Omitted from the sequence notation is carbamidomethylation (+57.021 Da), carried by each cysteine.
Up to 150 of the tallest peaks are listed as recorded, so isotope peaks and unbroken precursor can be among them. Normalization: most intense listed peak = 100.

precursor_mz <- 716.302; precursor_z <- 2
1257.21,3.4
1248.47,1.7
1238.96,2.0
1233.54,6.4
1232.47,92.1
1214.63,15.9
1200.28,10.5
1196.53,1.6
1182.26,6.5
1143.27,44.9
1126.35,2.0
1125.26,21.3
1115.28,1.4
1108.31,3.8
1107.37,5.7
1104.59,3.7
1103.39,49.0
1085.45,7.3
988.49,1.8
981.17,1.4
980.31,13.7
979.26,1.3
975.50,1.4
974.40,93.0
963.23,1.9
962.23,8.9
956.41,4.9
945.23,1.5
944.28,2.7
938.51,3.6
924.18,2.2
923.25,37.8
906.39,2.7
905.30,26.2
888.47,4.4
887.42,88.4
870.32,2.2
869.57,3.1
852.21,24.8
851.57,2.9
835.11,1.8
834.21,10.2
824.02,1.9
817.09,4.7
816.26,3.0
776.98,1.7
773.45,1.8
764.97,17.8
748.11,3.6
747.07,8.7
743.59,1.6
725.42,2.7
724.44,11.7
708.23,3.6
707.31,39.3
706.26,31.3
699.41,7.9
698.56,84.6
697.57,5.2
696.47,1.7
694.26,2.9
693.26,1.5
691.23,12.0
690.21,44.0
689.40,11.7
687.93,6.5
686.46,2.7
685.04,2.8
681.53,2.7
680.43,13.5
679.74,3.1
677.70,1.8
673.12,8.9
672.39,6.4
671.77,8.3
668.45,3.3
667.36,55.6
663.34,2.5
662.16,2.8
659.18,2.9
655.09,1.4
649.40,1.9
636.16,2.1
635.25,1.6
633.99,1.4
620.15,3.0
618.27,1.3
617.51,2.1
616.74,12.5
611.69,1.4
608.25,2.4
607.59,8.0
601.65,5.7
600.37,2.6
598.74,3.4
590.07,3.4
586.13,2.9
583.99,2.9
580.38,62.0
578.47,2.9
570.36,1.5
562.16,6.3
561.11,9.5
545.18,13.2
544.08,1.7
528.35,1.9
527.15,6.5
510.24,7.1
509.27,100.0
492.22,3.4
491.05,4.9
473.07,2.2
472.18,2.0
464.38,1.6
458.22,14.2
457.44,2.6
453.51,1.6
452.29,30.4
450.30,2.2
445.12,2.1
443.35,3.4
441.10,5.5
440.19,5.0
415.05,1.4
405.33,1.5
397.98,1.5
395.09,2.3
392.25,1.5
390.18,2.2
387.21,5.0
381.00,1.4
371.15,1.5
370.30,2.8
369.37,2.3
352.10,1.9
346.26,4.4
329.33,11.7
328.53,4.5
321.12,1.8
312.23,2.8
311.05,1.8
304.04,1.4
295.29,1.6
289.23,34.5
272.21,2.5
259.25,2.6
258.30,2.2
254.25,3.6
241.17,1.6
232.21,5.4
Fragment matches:
232.21,y2 +GR
289.23,y3 +G
452.29,y4 +Y
509.27,y5 +G
580.38,y6 +A
667.36,y7 +S
724.44,y8 +G
887.42,y9 +Y
974.40,y10 +S
1103.39,y11 +E
1232.47,y12 +E
616.74,y12^2
329.33,b3 +AQE
458.22,b4 +E
545.18,b5 +S
852.21,b8 +YGS
923.25,b9 +A
980.31,b10 +G
1143.27,b11 +Y
1200.28,b12 +G
956.41,y10-H2O
1085.45,y11-H2O
671.77,y13-H2O^2
312.23,b3-NH3
440.19,b4-H2O
441.10,b4-NH3
527.15,b5-H2O
690.21,b6-H2O
747.07,b7-H2O
834.21,b8-H2O
905.30,b9-H2O
962.23,b10-H2O
1125.26,b11-H2O
707.31,precursor-H2O^2
510.24,y5 iso1
668.45,y7 iso1
725.42,y8 iso1
835.11,b8-H2O iso1
888.47,y9 iso1
924.18,b9 iso1
963.23,b10-H2O iso1
975.50,y10 iso1
981.17,b10 iso1
1104.59,y11 iso1
1233.54,y12 iso1
Putative IDs:
#1 AQEESYGSAGYGGR [99%]
PTMs: none; Formula: C59H86N18O24; Monoisotopic mass: 1430.6062 Da; Bonds covered: 11 of 13; Source protein: Os06g0232000 protein (P0479H10.4-1, A3B9Y4); Organism: Oryza sativa; Observed mass: 1430.589 Da; Order not fixed by the main ion series: A1-Q2, G13-R14

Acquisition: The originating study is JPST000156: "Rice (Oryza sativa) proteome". Origin (species): Oryza sativa. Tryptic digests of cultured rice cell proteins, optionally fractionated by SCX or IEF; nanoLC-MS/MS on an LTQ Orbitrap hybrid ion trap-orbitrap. Sample conditions: material: undifferentiated cultured cells; extract: tryptic digest; fraction: IEF fraction 1. Enzymatic digestion was performed using trypsin. Source instrument: LTQ Orbitrap. MS2 resolution: low (0.5 m/z tolerance).